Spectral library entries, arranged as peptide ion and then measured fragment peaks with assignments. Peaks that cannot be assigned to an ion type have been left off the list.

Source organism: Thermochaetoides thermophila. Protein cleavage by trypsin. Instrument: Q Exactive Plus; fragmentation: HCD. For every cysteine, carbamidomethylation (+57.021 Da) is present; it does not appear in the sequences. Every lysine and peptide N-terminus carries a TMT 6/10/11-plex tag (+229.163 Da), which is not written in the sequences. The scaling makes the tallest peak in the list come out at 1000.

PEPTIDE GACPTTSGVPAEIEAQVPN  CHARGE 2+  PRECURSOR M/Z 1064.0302
m/z: 133.060, rel: 19, ann: y1
m/z: 141.101, rel: 16, ann: int(PA-CO)
m/z: 169.097, rel: 66, ann: int(PA)
m/z: 183.075, rel: 20, ann: int(AE-H2O)
m/z: 197.128, rel: 18, ann: int(VP)
m/z: 200.102, rel: 20, ann: int(AQ)
m/z: 201.086, rel: 16, ann: int(AE)
m/z: 213.086, rel: 45, ann: y2-NH3
m/z: 230.113, rel: 341, ann: y2
m/z: 230.169, rel: 30, ann: tag ion
m/z: 243.133, rel: 47, ann: int(EI)
m/z: 298.138, rel: 255, ann: int(PAE)
m/z: 311.134, rel: 21, ann: int(EAQ-H2O)
m/z: 314.170, rel: 21, ann: int(AEI)
m/z: 329.144, rel: 31, ann: int(EAQ)
m/z: 329.180, rel: 30, ann: y3
m/z: 358.228, rel: 16, ann: b2
m/z: 411.222, rel: 79, ann: int(PAEI)
m/z: 490.263, rel: 14, ann: a3
m/z: 518.257, rel: 65, ann: b3
m/z: 540.265, rel: 134, ann: int(PAEIE)
m/z: 611.301, rel: 61, ann: int(PAEIEA)
m/z: 716.358, rel: 39, ann: b5
m/z: 817.407, rel: 59, ann: b6
m/z: 904.436, rel: 58, ann: b7
m/z: 961.459, rel: 273, ann: b8
m/z: 1032.532, rel: 191, ann: a9
m/z: 1042.515, rel: 17, ann: b9-H2O
m/z: 1060.527, rel: 1000, ann: b9
m/z: 1228.619, rel: 44, ann: b11
m/z: 1329.656, rel: 19, ann: a12
m/z: 1357.658, rel: 106, ann: b12
m/z: 1470.748, rel: 40, ann: b13
m/z: 1599.775, rel: 21, ann: b14
Confidence in the match: 99%

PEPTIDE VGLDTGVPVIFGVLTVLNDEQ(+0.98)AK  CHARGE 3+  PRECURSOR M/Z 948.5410
m/z: 120.080, rel: 87, ann: Imm-F
m/z: 169.133, rel: 64, ann: int(VP-CO)
m/z: 197.128, rel: 151, ann: int(VP)
m/z: 230.169, rel: 75, ann: tag ion
m/z: 296.195, rel: 49, ann: int(VPV)
m/z: 310.211, rel: 132, ann: int(PVI)
m/z: 318.179, rel: 73, ann: int(IFG)
m/z: 353.217, rel: 32, ann: int(GVPV)
m/z: 376.275, rel: 156, ann: y1
m/z: 447.313, rel: 120, ann: y2
m/z: 514.301, rel: 77, ann: int(PVIFG)
m/z: 576.353, rel: 83, ann: y3
m/z: 613.370, rel: 46, ann: int(PVIFGV)
m/z: 614.369, rel: 68, ann: b4
m/z: 687.382, rel: 37, ann: y4-H2O
m/z: 705.396, rel: 144, ann: y4
m/z: 772.437, rel: 138, ann: b6
m/z: 820.423, rel: 115, ann: y5
m/z: 843.515, rel: 98, ann: a7
m/z: 853.491, rel: 36, ann: b7-H2O
m/z: 871.506, rel: 1000, ann: b7
m/z: 917.446, rel: 41, ann: y6-NH3
m/z: 934.468, rel: 355, ann: y6
m/z: 1030.521, rel: 40, ann: y7-NH3
m/z: 1047.550, rel: 380, ann: y7
m/z: 1067.626, rel: 347, ann: b9
m/z: 1146.626, rel: 116, ann: y8
m/z: 1180.712, rel: 216, ann: b10
m/z: 1230.643, rel: 33, ann: y9-NH3
m/z: 1247.664, rel: 173, ann: y9
m/z: 1327.775, rel: 67, ann: b11
m/z: 1343.728, rel: 42, ann: y10-NH3
m/z: 1360.747, rel: 42, ann: y10
m/z: 1384.800, rel: 95, ann: b12
Confidence in the match: 99%

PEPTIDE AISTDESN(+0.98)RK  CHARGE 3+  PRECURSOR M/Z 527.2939
m/z: 230.169, rel: 669, ann: tag ion
m/z: 266.691, rel: 371, ann: y2++
m/z: 301.206, rel: 193, ann: b1
m/z: 367.720, rel: 361, ann: y4++
m/z: 376.274, rel: 421, ann: y1
m/z: 432.241, rel: 1000, ann: y5++
m/z: 473.329, rel: 74, ann: a3
m/z: 521.289, rel: 270, ann: precursor-H2O+++
m/z: 583.796, rel: 91, ann: y8++
m/z: 584.303, rel: 103, ann: y8++ M+1
m/z: 602.371, rel: 127, ann: b4
m/z: 602.803, rel: 82, ann: b9++
m/z: 630.374, rel: 89, ann: y3-NH3
m/z: 640.338, rel: 79, ann: y9++
m/z: 640.835, rel: 94, ann: y9++ M+1
m/z: 717.398, rel: 889, ann: b5
m/z: 846.436, rel: 205, ann: b6
m/z: 933.467, rel: 73, ann: b7
m/z: 1048.497, rel: 196, ann: b8
Confidence in the match: 99%

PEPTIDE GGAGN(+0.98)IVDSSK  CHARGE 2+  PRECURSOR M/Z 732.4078
m/z: 230.170, rel: 1000, ann: tag ion
m/z: 287.191, rel: 114, ann: b1
m/z: 344.212, rel: 101, ann: b2
m/z: 376.274, rel: 377, ann: y1
m/z: 387.255, rel: 84, ann: a3
m/z: 415.249, rel: 83, ann: b3
m/z: 463.305, rel: 82, ann: y2
m/z: 550.339, rel: 825, ann: y3
m/z: 587.297, rel: 824, ann: b5
m/z: 665.365, rel: 246, ann: y4
m/z: 700.382, rel: 363, ann: b6
m/z: 723.405, rel: 242, ann: precursor-H2O++
m/z: 723.898, rel: 123, ann: precursor-NH3++
m/z: 764.433, rel: 256, ann: y5
m/z: 799.451, rel: 119, ann: b7
m/z: 877.517, rel: 461, ann: y6
m/z: 914.476, rel: 820, ann: b8
m/z: 1001.509, rel: 84, ann: b9
m/z: 1049.568, rel: 145, ann: y8
m/z: 1177.615, rel: 68, ann: y10
Confidence in the match: 85%